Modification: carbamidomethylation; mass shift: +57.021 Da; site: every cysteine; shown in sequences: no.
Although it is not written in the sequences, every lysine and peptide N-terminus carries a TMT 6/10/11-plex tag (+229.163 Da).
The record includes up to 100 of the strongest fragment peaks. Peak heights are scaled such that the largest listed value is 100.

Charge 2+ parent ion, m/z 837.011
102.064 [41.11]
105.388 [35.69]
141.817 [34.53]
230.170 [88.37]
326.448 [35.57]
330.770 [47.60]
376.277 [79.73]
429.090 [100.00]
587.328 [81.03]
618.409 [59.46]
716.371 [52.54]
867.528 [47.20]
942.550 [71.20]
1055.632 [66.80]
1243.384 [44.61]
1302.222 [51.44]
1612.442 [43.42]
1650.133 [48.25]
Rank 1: LEDEILLLEK
Confidence: very strong
Formula: C71[13C]8H135N13[15N]2O23
Calculated monoisotopic mass: 1672.0064 Da
Matched intensity: 49%
Backbone bonds with an ion: 5 of 9
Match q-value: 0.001
Protein's organism: Rattus norvegicus
Precursor neutral mass: 1672.007 Da
Stretches of unproven order: L1-D3, L8-E9
Assignments:
376.277 y1
618.409 y3
587.328 b3
716.371 b4
942.550 b6
1055.632 b7
230.170 cleaved tag

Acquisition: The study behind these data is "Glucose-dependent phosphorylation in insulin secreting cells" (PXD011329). The biological source of the sample is Rattus norvegicus. Digestion enzyme: trypsin. The spectra were recorded on LTQ Orbitrap Elite.